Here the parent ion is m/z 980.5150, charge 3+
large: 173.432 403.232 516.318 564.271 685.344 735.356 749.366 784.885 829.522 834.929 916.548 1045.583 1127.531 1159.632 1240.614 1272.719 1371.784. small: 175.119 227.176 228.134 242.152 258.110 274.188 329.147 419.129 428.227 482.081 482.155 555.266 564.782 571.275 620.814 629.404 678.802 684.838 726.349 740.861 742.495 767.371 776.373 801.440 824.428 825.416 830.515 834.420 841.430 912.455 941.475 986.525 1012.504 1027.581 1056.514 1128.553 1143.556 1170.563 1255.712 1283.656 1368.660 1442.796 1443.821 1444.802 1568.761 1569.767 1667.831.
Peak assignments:
175.119: y1 +R
274.188: y2 +V
403.232: y3 +E
516.318: y4 +L
629.404: y5 +L
742.495: y6 +L
829.522: y7 +S
916.548: y8 +S
1045.583: y9 +E
1159.632: y10 +N
1272.719: y11 +L
1371.784: y12 +V
428.227: b4
824.428: b8
1127.531: b11 +SSE
564.271: b11²⁺
1240.614: b12 +L
620.814: b12²⁺
684.838: b13²⁺ +Q
749.366: b14²⁺ +E
1568.761: b15 +A
784.885: b15²⁺
1667.831: b16 +V
834.420: b16²⁺
1012.504: b19²⁺ +LNE
1027.581: y9-H2O
555.266: b11-H2O²⁺
740.861: b14-NH3²⁺
776.373: b15-NH3²⁺
825.416: b16-H2O²⁺
227.176: internal LL
228.134: internal LN
242.152: internal LQ
258.110: internal QE
329.147: internal QEA
571.275: internal PLADSS
564.782: b11²⁺ isotope
685.344: b13²⁺ isotope
830.515: y7 isotope
834.929: b16²⁺ isotope
1569.767: b15 isotope
Match: VN(deam)GRPLADSSELQEAVLNESSLLLEVR
How sure: 0.95
Alternatives: none close
Formula: C125H211N35O46; Theoretical neutral mass: 2938.5247 Da; Matched intensity: 77%; Source protein: Serine protease HTRA3 (Htra3, Q9D236); Organism: Mus musculus

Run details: The sample analysed here came from Mus musculus. Experimental condition: material: placental extracellular vesicles; time: embryonic day 10.5; extract: size exclusion chromatography EVs, gel band. Proteolytic enzyme: trypsin. Source instrument: Orbitrap Fusion.